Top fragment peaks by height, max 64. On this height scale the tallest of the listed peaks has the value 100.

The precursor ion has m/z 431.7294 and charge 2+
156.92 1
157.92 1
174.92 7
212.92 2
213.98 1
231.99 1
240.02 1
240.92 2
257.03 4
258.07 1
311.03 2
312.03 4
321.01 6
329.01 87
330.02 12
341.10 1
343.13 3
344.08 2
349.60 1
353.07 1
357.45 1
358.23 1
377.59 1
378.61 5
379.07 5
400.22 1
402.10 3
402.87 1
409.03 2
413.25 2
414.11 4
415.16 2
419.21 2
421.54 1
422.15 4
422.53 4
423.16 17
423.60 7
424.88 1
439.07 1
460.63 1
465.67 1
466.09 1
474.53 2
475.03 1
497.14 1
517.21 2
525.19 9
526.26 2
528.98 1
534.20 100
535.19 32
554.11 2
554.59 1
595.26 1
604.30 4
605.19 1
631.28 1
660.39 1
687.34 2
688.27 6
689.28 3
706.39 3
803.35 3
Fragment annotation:
| m/z | ion |
|---|---|
| 534.20 | y4 |
| 329.01 | b3 |
| 535.19 | y4 iso1 |
| 525.19 | b5 |
| 174.92 | y1 |
| 321.01 | y2-NH3 |
| 312.03 | b3-NH3 |
| 706.39 | y6 |
| 409.03 | b4-NH3 |
| 526.26 | b5 iso1 |
Likeliest peptide: RGDPVYR
Conf.: secure, 98%
Also possible: none close
Formula: C37H59N13O11
Calculated monoisotopic mass: 861.4457 Da
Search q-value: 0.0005

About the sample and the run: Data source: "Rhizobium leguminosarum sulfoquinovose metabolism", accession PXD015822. Biological source: Rhizobium cf. leguminosarum. Sample conditions: material: whole cell lysate; treatment: sulfoquinovose. The digesting enzyme was trypsin. Fragmentation: CID; instrument: LTQ Orbitrap Elite. Fragments were measured at unit resolution, so match them within 0.5 m/z.